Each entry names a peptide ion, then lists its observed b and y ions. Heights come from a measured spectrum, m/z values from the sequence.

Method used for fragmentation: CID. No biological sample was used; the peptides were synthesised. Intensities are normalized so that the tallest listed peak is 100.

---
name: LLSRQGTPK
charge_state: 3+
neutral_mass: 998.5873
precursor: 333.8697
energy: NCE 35
mz_values: [227.1754, 328.1979, 378.7218, 387.2169, 443.7589]
intensity_values: [13, 8, 12, 100, 28]
assignment: ["b2", "b6^2+", "b7^2+", "y7^2+", "y8^2+"]

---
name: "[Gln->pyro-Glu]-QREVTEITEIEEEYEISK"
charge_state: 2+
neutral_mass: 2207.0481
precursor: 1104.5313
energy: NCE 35
mz_values: [347.2289, 397.1830, 476.2715, 496.2514, 535.2617, 570.2770, 591.8037, 597.2991, 639.3348, 656.3250, 685.3221, 720.8463, 726.3417, 768.3774, 785.3676, 806.3854, 839.4258, 856.9093, 866.8992, 897.4200, 906.4435, 940.4734, 970.9648, 1026.4626, 1031.4786, 1049.0154, 1069.5160, 1139.5466, 1182.6001, 1268.5892, 1311.6427, 1369.6370, 1440.6853, 1482.7209, 1569.7279, 1611.7635, 1712.8113, 1732.7913, 1811.8796, 1861.8337, 1940.9222, 1974.9178]
intensity_values: [10, 4, 10, 5, 2, 1, 3, 8, 41, 3, 6, 2, 58, 19, 2, 1, 61, 23, 75, 27, 2, 29, 2, 40, 6, 8, 100, 30, 84, 13, 57, 33, 40, 17, 81, 4, 5, 25, 2, 64, 3, 39]
assignment: ["y3", "b3", "y4", "b4", "b9^2+", "y9^2+", "b10^2+", "b5", "y5", "b11^2+", "y11^2+", "b12^2+", "b6", "y6", "b13^2+", "y13^2+", "b7", "y14^2+", "b14^2+", "y7", "y15^2+", "b8", "y16^2+", "y8", "b17^2+", "y17^2+", "b9", "y9", "b10", "y10", "b11", "y11", "b12", "y12", "b13", "y13", "y14", "b14", "y15", "b15", "y16", "b16"]

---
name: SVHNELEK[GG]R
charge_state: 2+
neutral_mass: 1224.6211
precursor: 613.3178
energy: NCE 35
mz_values: [324.1666, 417.2568, 438.2096, 520.2676, 546.2994, 567.2521, 569.8018, 659.3835, 680.3362, 788.4261, 809.3788, 902.4690, 1039.5280, 1051.5167]
intensity_values: [9, 17, 4, 100, 9, 9, 5, 11, 4, 11, 8, 28, 3, 3]
assignment: ["b3", "y2", "b4", "y7^2+", "y3", "b5", "y8^2+", "y4", "b6", "y5", "b7", "y6", "y7", "b8"]

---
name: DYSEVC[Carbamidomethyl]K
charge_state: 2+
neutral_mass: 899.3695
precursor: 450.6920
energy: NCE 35
mz_values: [147.1128, 279.0975, 307.1435, 311.6469, 366.1296, 393.1786, 406.2119, 495.1722, 535.2545, 594.2406, 622.2865, 754.2712]
intensity_values: [1, 33, 4, 6, 5, 3, 7, 2, 9, 2, 100, 3]
assignment: ["y1", "b2", "y2", "y5^2+", "b3", "y6^2+", "y3", "b4", "y4", "b5", "y5", "b6"]

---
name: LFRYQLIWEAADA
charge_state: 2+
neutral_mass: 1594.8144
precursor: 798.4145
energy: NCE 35
mz_values: [347.1561, 417.2609, 476.1987, 560.8187, 580.3242, 625.3400, 660.8586, 662.2780, 668.3383, 696.3771, 708.3828, 741.8724, 753.8906, 775.3621, 821.4669, 888.4462, 934.5509, 1120.6302, 1179.5681, 1249.6729, 1320.7100, 1391.7471]
intensity_values: [5, 5, 9, 7, 2, 19, 40, 58, 5, 63, 12, 5, 72, 26, 16, 5, 100, 37, 2, 19, 7, 7]
assignment: ["y4", "b3", "y5", "b8^2+", "b4", "b9^2+", "b10^2+", "y6", "y11^2+", "b11^2+", "b5", "y12^2+", "b12^2+", "y7", "b6", "y8", "b7", "b8", "y10", "b9", "b10", "b11"]

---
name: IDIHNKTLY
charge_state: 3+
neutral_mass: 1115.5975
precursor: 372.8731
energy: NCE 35
mz_values: [182.0812, 229.1183, 240.1343, 388.2085, 411.7271, 444.7505, 468.2691, 479.2613, 502.2640, 638.3508, 822.4468]
intensity_values: [7, 6, 4, 5, 5, 28, 9, 2, 100, 4, 2]
assignment: ["y1", "b2", "b4^2+", "y6^2+", "b7^2+", "y7^2+", "b8^2+", "b4", "y8^2+", "y5", "b7"]

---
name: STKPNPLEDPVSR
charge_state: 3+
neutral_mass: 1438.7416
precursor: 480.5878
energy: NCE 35
mz_values: [175.1190, 189.0870, 229.6397, 262.1510, 287.1532, 313.1689, 317.1819, 351.6745, 361.2194, 369.7109, 408.2165, 414.2347, 434.2322, 456.7429, 458.2722, 491.7456, 528.2776, 540.2720, 562.2908, 573.2991, 589.8062, 625.3304, 626.3383, 633.3223, 702.3417, 738.4145, 815.4258, 867.4570, 982.4840]
intensity_values: [2, 3, 12, 5, 8, 37, 3, 5, 15, 38, 1, 2, 43, 7, 35, 16, 23, 1, 3, 45, 2, 2, 9, 1, 100, 7, 1, 3, 4]
assignment: ["y1", "b2", "y4^2+", "y2", "y5^2+", "b6^2+", "b3", "y6^2+", "y3", "b7^2+", "y7^2+", "b4", "b8^2+", "y8^2+", "y4", "b9^2+", "b5", "b10^2+", "y10^2+", "y5", "b11^2+", "b6", "y11^2+", "b12^2+", "y6", "b7", "y7", "b8", "b9"]

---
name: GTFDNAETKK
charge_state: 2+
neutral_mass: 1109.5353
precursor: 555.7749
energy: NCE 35
mz_values: [275.2078, 288.6712, 306.1448, 345.6927, 376.2554, 403.2061, 421.1718, 476.7404, 482.7222, 505.2980, 527.2642, 535.2147, 576.3351, 690.3781, 735.2944, 805.4050, 836.3421, 952.4734, 964.4371]
intensity_values: [4, 2, 2, 9, 22, 13, 29, 100, 4, 18, 20, 20, 16, 76, 4, 27, 4, 16, 9]
assignment: ["y2", "y5^2+", "b3", "y6^2+", "y3", "y7^2+", "b4", "y8^2+", "b9^2+", "y4", "y9^2+", "b5", "y5", "y6", "b7", "y7", "b8", "y8", "b9"]

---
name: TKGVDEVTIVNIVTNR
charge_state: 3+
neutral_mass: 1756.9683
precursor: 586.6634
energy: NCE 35
mz_values: [230.1499, 245.1426, 289.1619, 358.7061, 386.2398, 390.2096, 408.2403, 415.7163, 464.7823, 472.2584, 489.2780, 501.2667, 515.3062, 521.7926, 564.8404, 578.8140, 602.3621, 629.3617, 630.3093, 635.3561, 684.8903, 686.8752, 716.4050, 729.3777, 735.4141, 736.4094, 764.9201, 792.4356, 815.4734, 828.9676, 830.4254, 928.5574, 943.5095, 1029.6051, 1042.5779, 1156.6208]
intensity_values: [3, 2, 8, 7, 1, 46, 8, 3, 4, 17, 100, 4, 6, 32, 6, 18, 21, 1, 5, 69, 19, 4, 42, 9, 12, 2, 6, 4, 13, 2, 6, 1, 18, 1, 9, 3]
assignment: ["b2", "y4^2+", "y2", "y6^2+", "b4", "y3", "y7^2+", "b8^2+", "y8^2+", "b9^2+", "y4", "b5", "y9^2+", "b10^2+", "y10^2+", "b11^2+", "y5", "y11^2+", "b6", "b12^2+", "b13^2+", "y12^2+", "y6", "b7", "b14^2+", "y13^2+", "y14^2+", "b15^2+", "y7", "y15^2+", "b8", "y8", "b9", "y9", "b10", "b11"]

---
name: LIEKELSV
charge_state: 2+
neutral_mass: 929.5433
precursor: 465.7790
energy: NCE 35
mz_values: [205.1183, 227.1754, 356.2180, 407.2395, 409.2369, 447.2449, 575.3399, 613.3555, 704.3825, 726.4396, 813.4716, 817.4666]
intensity_values: [7, 32, 4, 4, 3, 2, 8, 2, 100, 13, 14, 3]
assignment: ["y2", "b2", "b3", "b7^2+", "y7^2+", "y4", "y5", "b5", "y6", "b6", "b7", "y7"]

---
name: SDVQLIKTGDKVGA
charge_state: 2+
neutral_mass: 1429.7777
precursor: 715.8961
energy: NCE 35
mz_values: [246.1448, 302.1347, 324.1716, 374.2398, 388.2191, 392.7318, 430.1932, 443.2556, 444.7611, 471.7664, 489.2667, 501.3031, 529.2798, 543.2773, 546.2882, 565.3324, 593.3273, 614.8666, 642.8615, 647.3359, 656.3614, 671.3723, 672.3801, 775.4308, 784.4564, 885.5040, 888.5149, 942.5255, 1001.5990, 1057.5524, 1129.6576, 1185.6473, 1284.7158]
intensity_values: [6, 14, 3, 11, 9, 9, 20, 11, 6, 46, 14, 17, 20, 46, 17, 43, 26, 66, 71, 37, 54, 100, 86, 54, 9, 20, 49, 14, 23, 20, 9, 14, 6]
assignment: ["y3", "b3", "y7^2+", "y4", "y8^2+", "b7^2+", "b4", "b8^2+", "y9^2+", "b9^2+", "y5", "y10^2+", "b10^2+", "b5", "y6", "y11^2+", "b11^2+", "y12^2+", "b12^2+", "y7", "b6", "b13^2+", "y13^2+", "y8", "b7", "b8", "y9", "b9", "y10", "b10", "y11", "b11", "b12"]